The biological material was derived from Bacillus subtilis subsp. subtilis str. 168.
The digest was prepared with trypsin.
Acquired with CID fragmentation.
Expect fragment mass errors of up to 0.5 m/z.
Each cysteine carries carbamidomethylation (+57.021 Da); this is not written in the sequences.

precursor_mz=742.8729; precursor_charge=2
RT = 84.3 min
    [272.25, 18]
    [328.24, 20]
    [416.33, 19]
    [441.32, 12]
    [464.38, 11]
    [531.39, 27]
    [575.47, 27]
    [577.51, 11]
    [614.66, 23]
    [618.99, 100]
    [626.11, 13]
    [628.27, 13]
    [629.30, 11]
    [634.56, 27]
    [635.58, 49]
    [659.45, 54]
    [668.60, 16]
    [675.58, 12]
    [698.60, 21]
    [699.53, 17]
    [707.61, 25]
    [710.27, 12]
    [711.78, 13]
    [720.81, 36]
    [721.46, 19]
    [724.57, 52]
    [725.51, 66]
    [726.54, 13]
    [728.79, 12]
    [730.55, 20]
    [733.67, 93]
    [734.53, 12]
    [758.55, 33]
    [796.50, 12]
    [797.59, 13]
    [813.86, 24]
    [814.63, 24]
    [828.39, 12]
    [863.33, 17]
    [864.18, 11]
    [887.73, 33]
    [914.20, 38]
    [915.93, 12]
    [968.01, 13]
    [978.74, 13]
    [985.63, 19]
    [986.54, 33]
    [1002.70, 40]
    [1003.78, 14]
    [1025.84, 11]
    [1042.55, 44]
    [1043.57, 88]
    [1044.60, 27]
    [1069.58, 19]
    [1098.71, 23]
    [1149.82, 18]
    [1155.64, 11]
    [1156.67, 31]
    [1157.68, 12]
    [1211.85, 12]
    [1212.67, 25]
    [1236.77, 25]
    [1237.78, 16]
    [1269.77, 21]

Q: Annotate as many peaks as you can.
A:
m/z 416.33: y3
m/z 531.39: y4
m/z 575.47: y9(2+)
m/z 618.99: y10(2+)
m/z 659.45: y5
m/z 733.67: p-18(2+)
m/z 758.55: y6
m/z 887.73: y7
m/z 985.63: y8-17
m/z 1002.70: y8
m/z 1003.78: y8 M+1
m/z 1069.58: b9
m/z 1149.82: y9
m/z 1236.77: y10
m/z 1237.78: y10 M+1

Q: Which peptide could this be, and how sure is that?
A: TFSFDEVKDQIR 99%